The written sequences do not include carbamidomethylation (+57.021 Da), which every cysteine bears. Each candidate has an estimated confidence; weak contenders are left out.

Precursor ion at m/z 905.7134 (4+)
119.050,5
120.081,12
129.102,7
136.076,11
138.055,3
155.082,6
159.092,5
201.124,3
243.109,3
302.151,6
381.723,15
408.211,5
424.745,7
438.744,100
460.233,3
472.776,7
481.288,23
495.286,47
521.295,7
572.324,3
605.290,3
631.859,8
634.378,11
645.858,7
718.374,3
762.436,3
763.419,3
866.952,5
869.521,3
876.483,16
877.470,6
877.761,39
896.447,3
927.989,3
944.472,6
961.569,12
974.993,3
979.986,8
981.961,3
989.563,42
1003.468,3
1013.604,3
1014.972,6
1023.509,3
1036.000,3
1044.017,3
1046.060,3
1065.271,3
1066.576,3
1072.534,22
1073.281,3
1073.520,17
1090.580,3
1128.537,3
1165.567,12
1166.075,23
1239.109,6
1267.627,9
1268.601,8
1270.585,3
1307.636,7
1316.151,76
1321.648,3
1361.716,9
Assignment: RNHLIQNIPGFWGQAFQNHPQLASFLNSQEK, probability 0.99
Precursor error: +0.3 ppm
Species: Homo sapiens
Measured neutral mass: 3618.824 Da
Order not shown by the fragments: R1-H3, F16-H19, P20-L22, A23-F25, N27-K31
Labelled peaks: 120.08 imm F, 129.10 y1-H2O, 155.08 PG internal, 159.09 imm W, 243.11 QN internal, 302.15 PGF internal, 381.72 b6++, 408.21 b3, 438.74 b7++, 495.29 b8++, 521.30 b4, 572.32 b10++, 605.29 y5, 634.38 b5, 645.86 b11++, 718.37 y6, 762.44 b6, 866.95 b15++, 876.48 b7, 877.76 y23+++, 944.47 y16++, 961.57 a8, 979.99 y17++, 989.56 b8, 1023.51 y9, 1044.02 y18++, 1072.53 y19++, 1165.57 y20++, 1166.08 y20++ isotope, 1239.11 y21++, 1267.63 y22++, 1307.64 y23-NH3++, 1316.15 y23++, 1361.72 y12

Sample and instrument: This one is from Homo sapiens. This is a methods study that refines preparation of the anti-K-GG (di-glycine remnant) antibody for routine enrichment and quantification of ubiquitination sites. Triple-SILAC Jurkat cells were left untreated or treated with the proteasome inhibitor MG132 or the deubiquitinase inhibitor PR-619, K-GG enriched and fractionated by basic reversed-phase chromatography. Separate runs titrate the protein input amount and the amount of crosslinked antibody. Experimental condition: strain: Jurkat; extract: K-GG peptide immunoprecipitation; method: SILAC triple labelling (light/medium/heavy), basic reversed-phase fractionation; fraction: basic reversed-phase fraction 5. Proteolytic enzyme: trypsin. The data were collected using HCD fragmentation.